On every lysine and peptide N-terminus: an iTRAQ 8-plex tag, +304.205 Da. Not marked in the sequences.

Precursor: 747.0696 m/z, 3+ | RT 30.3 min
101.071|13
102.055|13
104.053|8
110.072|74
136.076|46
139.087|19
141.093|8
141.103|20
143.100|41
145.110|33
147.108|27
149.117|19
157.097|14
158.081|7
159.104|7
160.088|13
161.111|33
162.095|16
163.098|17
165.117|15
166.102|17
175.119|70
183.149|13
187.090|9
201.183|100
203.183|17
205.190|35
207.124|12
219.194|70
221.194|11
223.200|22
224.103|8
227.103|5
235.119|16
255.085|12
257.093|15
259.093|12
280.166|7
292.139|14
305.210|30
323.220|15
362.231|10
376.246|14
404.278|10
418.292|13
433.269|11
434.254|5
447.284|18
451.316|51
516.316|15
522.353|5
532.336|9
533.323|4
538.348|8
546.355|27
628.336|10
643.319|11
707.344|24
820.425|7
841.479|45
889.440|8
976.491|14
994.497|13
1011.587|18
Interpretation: GTEDISSPHGIPLDLLDR (secure, 99%)
Formula: C90[13C]7H159N26[15N]O33 | Mass error: +3.2 ppm | Intensity explained: 28% | Order not fixed by the main ion series: T2-D4, P8-H9, P12-D14, L15-D17
Peak assignments: 102.06 = imm(E), 110.07 = imm(H), 175.12 = y1, 292.14 = int PHG, 305.21 = whole tag, 362.23 = b1, 516.32 = y4, 643.32 = b10++, 707.34 = b4, 820.43 = b5, 841.48 = y7, 889.44 = b6-H2O, 976.49 = b7-H2O, 994.50 = b7, 1011.59 = y9

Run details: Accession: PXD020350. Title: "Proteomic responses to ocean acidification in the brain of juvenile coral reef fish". Material from Acanthochromis polyacanthus was analysed. The study examines how elevated CO2 (short-term, long-term developmental and inter-generational exposure) affects the brain proteome of 5-week-old juvenile spiny damselfish whose parents were either behaviourally sensitive or tolerant to elevated CO2. Pools of three brains per treatment and parental phenotype were labelled with iTRAQ 8-plex, giving two experiments (two family lines) each mixing four CO2 treatments for two parental phenotypes. Recorded for this sample: material: whole brain; time: juvenile, 5 weeks old; extract: protein, tryptic peptides, SCX fractionated; mixed channels: control and elevated CO2 (short-term, long-term, inter-generational) for sensitive and tolerant parental phenotypes. Enzyme: trypsin. MS used: Q Exactive HF.